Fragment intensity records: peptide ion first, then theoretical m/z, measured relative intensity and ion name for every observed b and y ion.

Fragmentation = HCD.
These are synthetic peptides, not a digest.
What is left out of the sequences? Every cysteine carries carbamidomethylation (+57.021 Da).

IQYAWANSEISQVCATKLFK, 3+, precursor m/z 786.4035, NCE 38
BEGIN PEAKS
147.113=18 (y1)
242.150=100 (b2)
294.181=20 (y2)
405.213=21 (b3)
407.265=14 (y3)
476.250=3 (b4)
535.360=14 (y4)
636.408=16 (y5)
662.330=3 (b5)
707.445=14 (y6)
733.367=2 (b6)
755.900=2 (y13^2)
867.476=37 (y7)
966.544=18 (y8)
1094.603=8 (y9)
1181.635=35 (y10)
1294.719=14 (y11)
1423.761=3 (y12)
1510.793=6 (y13)
1624.836=3 (y14)
END PEAKS

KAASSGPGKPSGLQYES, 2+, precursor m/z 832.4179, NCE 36
BEGIN PEAKS
106.050=11 (y1)
200.139=38 (b2)
235.092=13 (y2)
271.176=51 (b3)
358.208=33 (b4)
398.156=18 (y3)
445.241=36 (b5)
502.262=51 (b6)
513.272=4 (b12^2)
526.214=13 (y4)
569.814=24 (b13^2)
633.844=51 (b14^2)
656.336=36 (b8)
696.320=4 (y6)
715.375=24 (b15^2)
779.897=22 (b16^2)
784.431=100 (b9)
880.405=69 (y8)
968.516=11 (b11)
1008.500=7 (y9)
1025.537=9 (b12)
1065.521=7 (y10)
1138.621=29 (b13)
1162.574=20 (y11)
1219.595=16 (y12)
1266.680=18 (b14)
1306.627=7 (y13)
1393.659=4 (y14)
END PEAKS

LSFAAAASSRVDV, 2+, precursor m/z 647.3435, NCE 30
BEGIN PEAKS
201.123=19 (b2)
348.192=15 (b3)
419.229=12 (b4)
490.266=7 (b5)
547.285=3 (y11^2)
561.303=4 (b6)
733.384=69 (y7)
804.421=98 (y8)
875.458=100 (y9)
946.495=59 (y10)
1093.564=21 (y11)
1180.596=13 (y12)
END PEAKS

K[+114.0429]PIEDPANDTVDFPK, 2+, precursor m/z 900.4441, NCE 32
BEGIN PEAKS
147.113=12 (y1)
244.166=87 (y2)
340.198=40 (b2)
391.234=35 (y3)
453.282=64 (b3)
506.261=24 (y4)
547.759=3 (b9^2)
552.272=5 (y10^2)
582.325=25 (b4)
598.283=10 (b10^2)
605.329=8 (y5)
697.352=46 (b5)
705.331=7 (b12^2)
706.377=20 (y6)
779.375=20 (y14^2)
821.404=9 (y7)
865.441=10 (b7)
935.447=11 (y8)
979.484=6 (b8)
1006.484=6 (y9)
1094.511=7 (b9)
1103.537=100 (y10)
1218.564=27 (y11)
1294.627=5 (b11)
1347.606=30 (y12)
1409.654=14 (b12)
1460.690=18 (y13)
1556.723=13 (b13)
1557.743=23 (y14)
END PEAKS

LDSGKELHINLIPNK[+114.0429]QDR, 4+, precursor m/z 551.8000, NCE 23
BEGIN PEAKS
175.119=7 (y1)
209.606=2 (y3^2)
229.118=14 (b2)
290.146=16 (y2)
316.150=2 (b3)
330.675=11 (y4^2)
418.204=33 (y3)
436.223=69 (y6^2)
440.730=9 (b8^2)
445.254=3 (b12^3)
497.272=7 (b9^2)
525.630=11 (y12^3)
554.293=21 (b10^2)
596.332=15 (b15^3)
606.328=6 (y9^2)
610.835=100 (b11^2)
611.343=64 (y14^3)
630.309=8 (b6)
639.018=5 (b16^3)
659.361=34 (y16^3)
660.342=18 (y4)
662.870=3 (y10^2)
667.377=64 (b12^2)
677.360=5 (b17^3)
697.703=33 (y17^3)
772.925=8 (b14^2)
774.385=4 (y5)
871.438=45 (y6)
880.452=4 (b8)
1333.747=3 (b12)
END PEAKS

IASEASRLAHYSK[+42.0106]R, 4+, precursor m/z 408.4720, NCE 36
BEGIN PEAKS
175.119=30 (y1)
185.128=10 (b2)
345.224=6 (y2)
366.693=18 (y5^2)
432.257=41 (y3)
580.320=26 (y9^2)
595.320=74 (y4)
615.839=100 (y10^2)
680.360=58 (y11^2)
715.373=37 (b7)
723.876=51 (y12^2)
728.881=7 (b13^2)
732.379=26 (y5)
803.416=17 (y6)
916.500=11 (y7)
END PEAKS

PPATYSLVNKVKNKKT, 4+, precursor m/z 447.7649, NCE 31
BEGIN PEAKS
120.066=47 (y1)
195.113=6 (b2)
248.160=16 (y2)
266.150=16 (b3)
353.561=6 (y9^3)
367.198=58 (b4)
376.255=6 (y3)
423.282=11 (y7^2)
480.303=73 (y8^2)
490.298=7 (y4)
529.838=100 (y9^2)
530.261=29 (b5)
564.333=9 (y15^3)
586.380=38 (y10^2)
617.293=48 (b6)
618.393=8 (y5)
629.896=23 (y11^2)
711.427=8 (y12^2)
717.462=12 (y6)
730.377=14 (b7)
END PEAKS